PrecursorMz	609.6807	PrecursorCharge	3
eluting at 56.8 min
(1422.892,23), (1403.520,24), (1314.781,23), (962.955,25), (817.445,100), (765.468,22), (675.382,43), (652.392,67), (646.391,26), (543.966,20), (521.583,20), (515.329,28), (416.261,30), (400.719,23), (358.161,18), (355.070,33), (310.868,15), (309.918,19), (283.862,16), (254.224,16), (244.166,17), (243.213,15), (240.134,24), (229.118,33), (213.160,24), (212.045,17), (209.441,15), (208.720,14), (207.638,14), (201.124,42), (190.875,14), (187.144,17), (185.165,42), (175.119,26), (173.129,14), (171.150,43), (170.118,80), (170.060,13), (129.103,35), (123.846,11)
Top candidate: VVEAHLENGLLHVQLR
Confidence: probable
Mods: none; Matched intensity: 22%; Bonds covered: 6 of 15; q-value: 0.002; Protein match: Heat-shock protein (THSYN_08605, A0A2K8U606); Taxon: Candidatus Thiodictyon; Neutral mass: 1826.020 Da; Stretches of unproven order: V1-H5, L6-L10, Q14-L15
Explained peaks: a2 at 171.150, y1 at 175.119, y3 at 416.261, y4 at 515.329, y11²⁺ at 646.391, y5 at 652.392, y6 at 765.468

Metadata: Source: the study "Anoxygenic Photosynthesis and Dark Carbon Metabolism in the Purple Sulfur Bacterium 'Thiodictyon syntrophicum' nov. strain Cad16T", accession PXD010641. The biological source of the sample is Candidatus Thiodictyon syntrophicum str. Cad16. The sample: strain: Cad16T; genome: GCA_002813775.1; material: cells from in situ dialysis bag culture; medium: autotrophic Pfennig's medium II; setting: Lake Cadagno chemocline, in situ. Peptides were generated by digestion with trypsin. Fragmentation: HCD; instrument: Q Exactive.